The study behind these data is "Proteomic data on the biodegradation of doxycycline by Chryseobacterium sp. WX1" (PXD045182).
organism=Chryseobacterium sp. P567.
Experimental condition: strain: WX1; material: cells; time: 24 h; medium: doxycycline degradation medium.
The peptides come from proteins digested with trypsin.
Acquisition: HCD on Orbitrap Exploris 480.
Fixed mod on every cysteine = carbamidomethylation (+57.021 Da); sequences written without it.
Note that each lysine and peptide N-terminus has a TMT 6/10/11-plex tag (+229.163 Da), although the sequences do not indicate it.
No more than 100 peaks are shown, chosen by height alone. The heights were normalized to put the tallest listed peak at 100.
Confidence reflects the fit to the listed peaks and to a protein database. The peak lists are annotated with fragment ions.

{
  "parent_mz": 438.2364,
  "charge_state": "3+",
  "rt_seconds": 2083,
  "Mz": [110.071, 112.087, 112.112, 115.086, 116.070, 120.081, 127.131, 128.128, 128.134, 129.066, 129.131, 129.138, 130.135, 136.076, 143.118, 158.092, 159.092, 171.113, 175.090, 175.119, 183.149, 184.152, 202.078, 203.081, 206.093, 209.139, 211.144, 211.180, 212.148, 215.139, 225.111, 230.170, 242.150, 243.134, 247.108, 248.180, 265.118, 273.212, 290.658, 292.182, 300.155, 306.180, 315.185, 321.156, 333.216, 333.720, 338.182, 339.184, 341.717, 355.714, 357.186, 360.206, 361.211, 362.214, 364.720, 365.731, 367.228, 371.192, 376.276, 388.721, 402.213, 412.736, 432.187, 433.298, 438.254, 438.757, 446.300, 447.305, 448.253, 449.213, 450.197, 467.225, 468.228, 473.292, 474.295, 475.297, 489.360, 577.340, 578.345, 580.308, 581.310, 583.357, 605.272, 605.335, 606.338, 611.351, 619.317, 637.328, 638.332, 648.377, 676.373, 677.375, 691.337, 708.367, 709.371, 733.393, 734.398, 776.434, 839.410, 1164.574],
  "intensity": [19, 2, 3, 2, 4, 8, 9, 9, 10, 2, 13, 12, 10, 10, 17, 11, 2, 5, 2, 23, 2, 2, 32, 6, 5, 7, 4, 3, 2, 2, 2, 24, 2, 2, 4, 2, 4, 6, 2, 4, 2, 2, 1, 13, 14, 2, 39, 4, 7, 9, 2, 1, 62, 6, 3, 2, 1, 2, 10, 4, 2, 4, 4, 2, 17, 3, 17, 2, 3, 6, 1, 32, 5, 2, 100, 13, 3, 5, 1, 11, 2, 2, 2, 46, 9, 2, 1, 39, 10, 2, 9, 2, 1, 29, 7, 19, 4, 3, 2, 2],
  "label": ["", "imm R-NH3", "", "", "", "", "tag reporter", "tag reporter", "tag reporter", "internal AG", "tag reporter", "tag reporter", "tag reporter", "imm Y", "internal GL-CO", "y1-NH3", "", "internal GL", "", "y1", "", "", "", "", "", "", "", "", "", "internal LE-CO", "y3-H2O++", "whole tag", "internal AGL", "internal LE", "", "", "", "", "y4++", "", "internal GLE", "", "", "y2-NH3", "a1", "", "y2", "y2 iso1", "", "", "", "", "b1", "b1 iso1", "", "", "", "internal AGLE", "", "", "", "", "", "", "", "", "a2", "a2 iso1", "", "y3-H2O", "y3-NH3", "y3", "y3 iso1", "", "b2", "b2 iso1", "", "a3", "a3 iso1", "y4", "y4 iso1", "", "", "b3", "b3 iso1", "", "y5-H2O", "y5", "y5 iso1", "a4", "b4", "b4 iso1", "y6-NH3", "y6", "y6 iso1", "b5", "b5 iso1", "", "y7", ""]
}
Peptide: MIMAGLEYR [99%]
Chemical formula: C55[13C]4H98N13[15N]O15S2 | Calculated mass: 1311.6882 Da | Matched intensity: 76% | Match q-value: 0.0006 | Measured neutral mass: 1311.687 Da | Residues whose order the peaks leave open: none